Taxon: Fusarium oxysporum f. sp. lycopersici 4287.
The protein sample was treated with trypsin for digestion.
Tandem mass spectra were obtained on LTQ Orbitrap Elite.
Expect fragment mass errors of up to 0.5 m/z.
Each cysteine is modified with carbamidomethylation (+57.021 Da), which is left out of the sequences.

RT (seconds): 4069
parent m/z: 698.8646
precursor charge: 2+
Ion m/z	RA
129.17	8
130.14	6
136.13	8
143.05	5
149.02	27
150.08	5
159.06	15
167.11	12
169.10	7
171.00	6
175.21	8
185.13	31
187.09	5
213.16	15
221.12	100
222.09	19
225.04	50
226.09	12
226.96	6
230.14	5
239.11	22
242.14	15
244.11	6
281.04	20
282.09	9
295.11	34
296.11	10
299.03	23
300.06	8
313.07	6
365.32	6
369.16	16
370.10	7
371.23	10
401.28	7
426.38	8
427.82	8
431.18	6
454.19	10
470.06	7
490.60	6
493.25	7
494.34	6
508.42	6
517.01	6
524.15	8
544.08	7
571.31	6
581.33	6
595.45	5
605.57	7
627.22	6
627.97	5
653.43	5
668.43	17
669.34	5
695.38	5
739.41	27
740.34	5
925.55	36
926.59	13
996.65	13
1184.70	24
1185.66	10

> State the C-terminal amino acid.
R = arginine.

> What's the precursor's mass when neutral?
By the relation M = (m/z − 1.00728) × 2, M is 1395.715 Da.

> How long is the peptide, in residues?
Number of residues: 13.

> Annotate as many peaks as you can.
y1+ +R (175.21), y5+ (581.33), y6+ +S (668.43), y7+ +A (739.41), y8+ +W (925.55), y9+ +A (996.65), y11+ +ST (1184.70), b2+ +LV (213.16), b4+ +ST (401.28), y4-NH3+ (493.25), a2+ (185.13), imm(W) (159.06), y6+ iso1 (669.34), y7+ iso1 (740.34), y8+ iso1 (926.59), y11+ iso1 (1185.66)

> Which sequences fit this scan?
LVSTAWASASTFR (confident, 99%)

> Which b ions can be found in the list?
b2 and b4.